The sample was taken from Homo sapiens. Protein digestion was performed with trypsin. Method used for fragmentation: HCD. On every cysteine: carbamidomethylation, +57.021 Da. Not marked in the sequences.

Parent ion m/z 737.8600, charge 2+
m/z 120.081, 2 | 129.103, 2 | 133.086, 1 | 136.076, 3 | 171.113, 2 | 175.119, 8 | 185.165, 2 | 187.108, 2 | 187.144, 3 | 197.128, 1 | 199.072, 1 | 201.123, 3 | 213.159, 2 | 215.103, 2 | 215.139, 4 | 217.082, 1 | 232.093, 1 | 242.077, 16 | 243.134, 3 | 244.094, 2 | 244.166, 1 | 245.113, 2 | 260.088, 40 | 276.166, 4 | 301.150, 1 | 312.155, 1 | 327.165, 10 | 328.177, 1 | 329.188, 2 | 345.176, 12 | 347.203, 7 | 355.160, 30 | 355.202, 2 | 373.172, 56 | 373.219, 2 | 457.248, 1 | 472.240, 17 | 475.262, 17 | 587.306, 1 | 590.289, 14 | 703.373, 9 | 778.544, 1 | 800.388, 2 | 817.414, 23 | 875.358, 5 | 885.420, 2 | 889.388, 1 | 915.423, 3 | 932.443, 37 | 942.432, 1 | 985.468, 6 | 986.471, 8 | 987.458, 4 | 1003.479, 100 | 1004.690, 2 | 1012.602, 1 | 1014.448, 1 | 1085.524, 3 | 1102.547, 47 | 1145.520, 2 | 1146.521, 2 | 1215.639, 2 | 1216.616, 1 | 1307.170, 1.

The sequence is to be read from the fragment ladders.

The precursor ion at m/z 737.8600 carries charge 2+, so its neutral mass is 1473.705 Da.

Starting from water plus a proton (19.018), the y series reads from the C-terminus:
y1 175.119: +156.101 = R
y2 276.166: +101.047 = T
y3 347.203: +71.037 = A
y4 475.262: +128.059 = Q
y5 590.289: +115.027 = D
y6 703.373: +113.084 = L/I
y7 817.414: +114.041 = N
y8 932.443: +115.029 = D
y9 1003.479: +71.036 = A
y10 1102.547: +99.068 = V
y11 1215.639: +113.092 = L/I
Mass difference, last y ion to MH+: 259.07 = a gap that this step does not resolve

b ladder, starting at 1.007 for a proton, read from the N-terminus:
b2 260.088: +259.081 = a gap consistent with C(+57.02) + V, or M + Q
b3 373.172: +113.084 = L/I
b4 472.240: +99.068 = V

Partial sequence: <gap 259.081>LVADNLDQATR. Any L could be I.

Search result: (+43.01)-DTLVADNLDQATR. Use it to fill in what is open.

259.081 = (+43.01)-DT (calculated 259.080)
Peptide mass: 1473.706 Da (calculated).

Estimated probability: 0.99
Peak labels: {"171.113": "internal VA", "175.119": "y1", "185.165": "internal LV-CO", "187.144": "internal TL-CO", "197.128": "internal TL-H2O", "213.159": "internal LV", "215.139": "internal TL", "232.093": "a2", "242.077": "b2-H2O", "244.094": "internal DQ", "260.088": "b2", "276.166": "y2", "301.150": "internal QAT", "345.176": "a3", "347.203": "y3", "355.160": "b3-H2O", "373.172": "b3", "457.248": "y4-H2O", "472.240": "b4", "475.262": "y4", "590.289": "y5", "703.373": "y6", "800.388": "y7-NH3", "817.414": "y7", "915.423": "y8-NH3", "932.443": "y8", "985.468": "y9-H2O", "1003.479": "y9", "1085.524": "y10-NH3", "1102.547": "y10", "1215.639": "y11"}